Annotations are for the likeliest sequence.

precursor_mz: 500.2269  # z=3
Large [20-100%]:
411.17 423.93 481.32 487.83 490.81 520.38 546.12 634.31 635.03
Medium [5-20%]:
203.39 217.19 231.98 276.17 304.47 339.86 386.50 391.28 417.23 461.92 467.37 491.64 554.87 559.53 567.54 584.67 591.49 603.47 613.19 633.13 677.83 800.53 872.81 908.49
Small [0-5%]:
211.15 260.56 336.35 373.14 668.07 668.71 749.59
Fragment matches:
- b2, 217.19
- y2, 276.17
- y6(2+), 339.86
- y3-H2O, 373.14
- y3, 391.28
- b7(2+), 411.17
- y8-H2O(2+), 461.92
- b9-H2O(2+), 481.32
- y4, 520.38
- b10-H2O(2+), 546.12
- b10(2+), 554.87
- b5, 559.53
- y5, 591.49
- b11-H2O(2+), 603.47
- y11-H2O(2+), 633.13
- b8, 908.49
Candidate sequences: {"TDKVDFDSAEDTR": "99%"}
Mods: none
Elemental formula: C61H95N17O27
Matched intensity: 40%
Backbone bonds with an ion: 7 of 12
Protein match: DENN domain-containing protein 4C (DENND4C, Q5VZ89)
Organism: Homo sapiens
Neutral mass: 1497.659 Da
Stretches of unproven order: T1-D2, K3-D5, F6-D7, T12-R13

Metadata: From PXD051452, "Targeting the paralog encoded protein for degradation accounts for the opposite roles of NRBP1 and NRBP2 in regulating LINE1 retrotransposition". Species sampled: Homo sapiens. Conditions of this sample: strain: MCF-7; material: cells; extract: immunoprecipitate, in-gel trypsin digest. Protease for the digest: trypsin. Expect fragment mass errors of up to 0.5 m/z.